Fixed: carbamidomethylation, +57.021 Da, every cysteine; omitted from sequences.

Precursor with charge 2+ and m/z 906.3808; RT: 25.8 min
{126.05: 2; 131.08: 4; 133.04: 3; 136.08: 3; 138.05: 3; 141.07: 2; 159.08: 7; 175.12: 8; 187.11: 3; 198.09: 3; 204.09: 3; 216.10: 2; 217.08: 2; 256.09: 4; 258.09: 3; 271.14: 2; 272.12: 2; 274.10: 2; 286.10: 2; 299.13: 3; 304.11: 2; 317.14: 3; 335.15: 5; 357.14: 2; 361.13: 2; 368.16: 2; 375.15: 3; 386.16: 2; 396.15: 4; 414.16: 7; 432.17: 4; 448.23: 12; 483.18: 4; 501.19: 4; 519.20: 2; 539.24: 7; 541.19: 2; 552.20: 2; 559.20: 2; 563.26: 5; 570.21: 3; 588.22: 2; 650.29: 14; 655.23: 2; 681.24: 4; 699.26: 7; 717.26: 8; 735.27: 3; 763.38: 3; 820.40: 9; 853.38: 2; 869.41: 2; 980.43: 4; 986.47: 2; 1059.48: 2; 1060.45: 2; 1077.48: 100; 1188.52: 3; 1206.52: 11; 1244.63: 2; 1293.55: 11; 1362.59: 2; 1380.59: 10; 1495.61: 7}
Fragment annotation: y1 175.12, y2 335.15, y3 448.23, y4 563.26, y5 650.29, y6 763.38, y7 820.40, y8 980.43, y9 1077.48, y9++ 539.24, y10 1206.52, y11 1293.55, y12 1380.59, y13 1495.61, b2 159.08, b3 216.10, b4 317.14, b5 432.17, b6 519.20, b8 735.27, y9-H2O 1059.48, y9-NH3 1060.45, y10-H2O 1188.52, y12-H2O 1362.59, b2-H2O 141.07, b3-H2O 198.09, b4-H2O 299.13, b5-H2O 414.16, b6-H2O 501.19, b7-H2O 588.22, b8-H2O 717.26, a2 131.08, TD internal 217.08, PC internal 258.09, TDS-H2O internal 286.10, TDS internal 304.11, GTDS internal 361.13, TGTD internal 375.15, C(cam) immonium 133.04
Likeliest peptide: GTGTDSSEPCGLSDLCR (confidence 0.99)
Modified residues: only the fixed ones | Mass error: +0.5 ppm | Explained intensity: 81% | From protein: UPF0764 protein C16orf89 (C16orf89, Q6UX73) | Residues: 168-184 | Residues the ladder does not order: G1-T2

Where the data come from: Source species: Homo sapiens. Fragmentation method: HCD.